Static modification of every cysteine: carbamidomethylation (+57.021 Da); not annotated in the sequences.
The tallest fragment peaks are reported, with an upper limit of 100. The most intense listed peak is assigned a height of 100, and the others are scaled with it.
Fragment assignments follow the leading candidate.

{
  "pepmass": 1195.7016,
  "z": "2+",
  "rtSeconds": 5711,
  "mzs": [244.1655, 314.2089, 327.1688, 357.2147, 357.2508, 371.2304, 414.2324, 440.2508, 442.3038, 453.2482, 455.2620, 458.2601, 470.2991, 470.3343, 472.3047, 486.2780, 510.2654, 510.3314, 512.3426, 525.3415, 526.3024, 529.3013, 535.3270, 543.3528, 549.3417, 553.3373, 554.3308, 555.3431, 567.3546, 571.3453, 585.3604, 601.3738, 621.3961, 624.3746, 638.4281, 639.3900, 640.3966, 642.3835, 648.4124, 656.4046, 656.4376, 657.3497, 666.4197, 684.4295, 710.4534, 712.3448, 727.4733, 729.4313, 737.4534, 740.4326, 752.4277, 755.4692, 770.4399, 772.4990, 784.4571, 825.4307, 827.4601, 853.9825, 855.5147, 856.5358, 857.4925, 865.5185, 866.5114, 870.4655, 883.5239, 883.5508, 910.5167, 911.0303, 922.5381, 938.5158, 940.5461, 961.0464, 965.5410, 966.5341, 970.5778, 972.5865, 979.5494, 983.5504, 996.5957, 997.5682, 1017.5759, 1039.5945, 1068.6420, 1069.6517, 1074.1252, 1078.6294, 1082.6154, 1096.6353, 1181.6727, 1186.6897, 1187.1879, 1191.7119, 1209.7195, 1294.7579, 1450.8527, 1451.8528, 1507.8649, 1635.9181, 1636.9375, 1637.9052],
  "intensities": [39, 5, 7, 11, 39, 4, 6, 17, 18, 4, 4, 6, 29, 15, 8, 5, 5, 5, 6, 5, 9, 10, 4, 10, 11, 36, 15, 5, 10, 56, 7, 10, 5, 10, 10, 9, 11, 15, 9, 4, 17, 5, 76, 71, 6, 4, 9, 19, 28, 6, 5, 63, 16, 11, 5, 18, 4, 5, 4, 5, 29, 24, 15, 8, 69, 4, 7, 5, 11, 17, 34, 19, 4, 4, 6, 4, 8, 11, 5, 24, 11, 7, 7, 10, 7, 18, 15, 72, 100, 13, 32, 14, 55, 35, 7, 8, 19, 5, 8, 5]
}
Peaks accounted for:
| m/z | ion |
|---|---|
| 244.17 | y2 +PK |
| 357.25 | y3 +L |
| 470.33 | y4 +L |
| 601.37 | y5 +M |
| 729.43 | y6 +Q |
| 857.49 | y7 +Q |
| 970.58 | y8 +I |
| 1181.67 | y10 +PN |
| 1294.76 | y11 +L |
| 1450.85 | y13 +GV |
| 1507.86 | y14 +G |
| 1635.92 | y15 +Q |
| 853.98 | y16++ +A |
| 910.52 | y17++ +I |
| 961.05 | y18++ +T |
| 1082.62 | y21++ +SGV |
| 314.21 | b3 +LLS |
| 371.23 | b4 +G |
| 470.30 | b5 +V |
| 571.35 | b6 +T |
| 684.43 | b7 +I |
| 755.47 | b8 +A |
| 883.52 | b9 +Q |
| 940.55 | b10 +G |
| 997.57 | b11 +G |
| 1096.64 | b12 +V |
| 1209.72 | b13 +L |
| 553.34 | b6-H2O |
| 666.42 | b7-H2O |
| 737.45 | b8-H2O |
| 865.52 | b9-H2O |
| 922.54 | b10-H2O |
| 979.55 | b11-H2O |
| 1078.63 | b12-H2O |
| 1191.71 | b13-H2O |
| 442.30 | a5 |
| 543.35 | a6 |
| 656.44 | a7 |
| 727.47 | a8 |
| 1068.64 | a12 |
| 1186.69 | precursor-H2O++ |
| 1187.19 | precursor-NH3++ |
| 357.21 | int. LSGV |
| 414.23 | int. TIAQ |
| 453.25 | int. PNIQ |
| 486.28 | int. QMLL |
| 712.34 | int. PNIQQM |
| 1451.85 | y13 isotope |
Interpretation: LLSGVTIAQGGVLPNIQQMLLPK
Confidence: 0.99
Chemical formula: C108H188N28O30S
Error: +5.0 ppm
Share of listed intensity explained: 74%
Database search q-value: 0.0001
Protein: Histone H2A (H2Abd2, B5LNG1)
Protein positions: 99-121
Order not fixed by the main ion series: P14-N15, P22-K23

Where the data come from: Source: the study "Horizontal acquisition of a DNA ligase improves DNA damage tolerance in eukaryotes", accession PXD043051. Species of origin: Adineta vaga. Sample conditions: material: whole animal soluble protein extract. Protein cleavage by trypsin. MS/MS acquired on timsTOF Pro.